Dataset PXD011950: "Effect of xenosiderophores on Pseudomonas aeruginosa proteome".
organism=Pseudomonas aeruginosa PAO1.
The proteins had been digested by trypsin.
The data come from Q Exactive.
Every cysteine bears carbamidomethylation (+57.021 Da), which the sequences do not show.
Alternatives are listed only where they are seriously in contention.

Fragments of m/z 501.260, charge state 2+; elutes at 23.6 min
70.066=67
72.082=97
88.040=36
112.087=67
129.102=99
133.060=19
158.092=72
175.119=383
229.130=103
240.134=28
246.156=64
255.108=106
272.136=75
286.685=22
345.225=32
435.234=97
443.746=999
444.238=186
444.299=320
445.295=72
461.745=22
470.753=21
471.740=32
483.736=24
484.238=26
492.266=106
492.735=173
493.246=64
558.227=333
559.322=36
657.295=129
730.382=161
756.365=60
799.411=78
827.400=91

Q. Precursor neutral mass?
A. 1000.505 Da; that is (m/z − 1.00728) times 2.

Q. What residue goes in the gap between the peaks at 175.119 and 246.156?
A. Gap: 71.037 | Match: alanine (A) | Residue mass: 71.037

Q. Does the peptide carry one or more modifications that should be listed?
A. Modifications to report: none.

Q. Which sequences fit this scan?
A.
- DRGNDVVAR - 99%

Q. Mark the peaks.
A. y_1 at 175.12, y_2 at 246.16, y_3 at 345.23, y_5 at 559.32, y_7 at 730.38, y_8++ at 443.75, b_2 at 272.14, b_5 at 558.23, b_6 at 657.30, b_7 at 756.37, b_8 at 827.40, y_1-NH3 at 158.09, y_2-NH3 at 229.13, y_8-NH3++ at 435.23, b_2-NH3 at 255.11, a_1 at 88.04, a_8 at 799.41, immonium V at 72.08, immonium R-NH3 at 112.09

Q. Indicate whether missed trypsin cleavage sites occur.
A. Yes, 1: after R2.

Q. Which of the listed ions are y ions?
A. y1, y2, y3, y5, y7 and y8.